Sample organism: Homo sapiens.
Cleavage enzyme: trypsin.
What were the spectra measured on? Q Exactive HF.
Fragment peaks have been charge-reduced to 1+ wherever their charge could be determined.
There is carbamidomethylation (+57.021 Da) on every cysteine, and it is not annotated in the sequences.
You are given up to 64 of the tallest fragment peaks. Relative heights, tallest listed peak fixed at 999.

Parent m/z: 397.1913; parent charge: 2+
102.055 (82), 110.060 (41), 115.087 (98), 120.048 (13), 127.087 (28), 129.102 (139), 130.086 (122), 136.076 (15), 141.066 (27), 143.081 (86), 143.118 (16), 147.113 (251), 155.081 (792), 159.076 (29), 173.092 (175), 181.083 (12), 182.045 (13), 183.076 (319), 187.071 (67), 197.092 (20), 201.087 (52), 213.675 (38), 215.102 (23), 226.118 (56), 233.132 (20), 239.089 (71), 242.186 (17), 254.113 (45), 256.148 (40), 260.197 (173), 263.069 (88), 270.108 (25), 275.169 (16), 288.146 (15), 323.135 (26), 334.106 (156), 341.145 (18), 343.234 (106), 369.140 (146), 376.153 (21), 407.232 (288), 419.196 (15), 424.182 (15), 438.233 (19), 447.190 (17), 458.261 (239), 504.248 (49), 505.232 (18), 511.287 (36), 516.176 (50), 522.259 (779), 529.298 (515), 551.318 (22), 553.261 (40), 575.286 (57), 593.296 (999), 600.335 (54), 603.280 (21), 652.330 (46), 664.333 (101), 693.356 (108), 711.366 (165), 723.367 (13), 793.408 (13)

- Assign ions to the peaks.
  102.055 a1+, 115.087 internal-AA-CO, 129.102 y1-H2O+, 130.086 y1-NH3+, 143.081 internal-AA, 147.113 y1+, 159.076 internal-AD-CO, 173.092 a2+, 183.076 b2-H2O+, 187.071 internal-AD, 201.087 b2+, 242.186 y2-H2O+, 254.113 b3-H2O+, 260.197 y2+, 263.069 internal-DM(+15.99), 288.146 y5-H2O++, 334.106 internal-ADM(+15.99), 343.234 y3-CH4SO+, 369.140 b4-H2O+, 376.153 internal-DM(+15.99)L, 407.232 y3+, 447.190 internal-ADM(+15.99)L, 458.261 y4-CH4SO+, 504.248 y4-H2O+, 505.232 y4-NH3+, 516.176 b5-H2O+, 522.259 y4+, 529.298 y5-CH4SO+, 575.286 y5-H2O+, 593.296 y5+, 600.335 y6-CH4SO+, 664.333 y6+

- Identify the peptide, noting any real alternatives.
  - EAADM(+15.99)LK	almost certain, 99%

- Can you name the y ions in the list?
  y1, y2, y3, y4, y5 and y6.

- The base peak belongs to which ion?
  The signal at m/z 593.296 corresponds to y5+, namely the last 5 residues (ADMLK), charge 1+.

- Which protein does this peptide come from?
  Dynamin-1-like protein (DNM1L, O00429), residues 712 to 718.

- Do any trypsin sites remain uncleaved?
  Count: 0.